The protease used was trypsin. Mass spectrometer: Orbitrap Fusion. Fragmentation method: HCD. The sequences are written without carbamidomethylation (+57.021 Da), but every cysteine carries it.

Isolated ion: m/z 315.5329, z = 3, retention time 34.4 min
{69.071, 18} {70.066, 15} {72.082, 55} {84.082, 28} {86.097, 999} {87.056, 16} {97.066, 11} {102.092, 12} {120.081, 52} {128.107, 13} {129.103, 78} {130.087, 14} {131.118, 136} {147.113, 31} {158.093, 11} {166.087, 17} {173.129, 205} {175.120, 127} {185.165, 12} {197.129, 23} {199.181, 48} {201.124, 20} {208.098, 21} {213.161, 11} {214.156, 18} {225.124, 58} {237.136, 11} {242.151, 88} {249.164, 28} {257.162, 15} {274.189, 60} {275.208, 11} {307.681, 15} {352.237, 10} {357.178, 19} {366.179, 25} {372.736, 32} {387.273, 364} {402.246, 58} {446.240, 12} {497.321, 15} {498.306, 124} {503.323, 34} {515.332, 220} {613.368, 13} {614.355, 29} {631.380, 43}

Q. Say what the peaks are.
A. [(84.082, "imm K-17"), (86.097, "imm L/I"), (129.103, "y1-18"), (130.087, "y1-17"), (147.113, "y1"), (173.129, "a2"), (201.124, "b2"), (214.156, "internal IQ-28"), (242.151, "internal IQ"), (275.208, "y2"), (307.681, "y5-17^2"), (357.178, "internal IQD"), (372.736, "y6^2"), (503.323, "y4"), (613.368, "y5-18"), (614.355, "y5-17"), (631.380, "y5")]

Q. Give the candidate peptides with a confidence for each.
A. SIIQDLKK - secure, 98%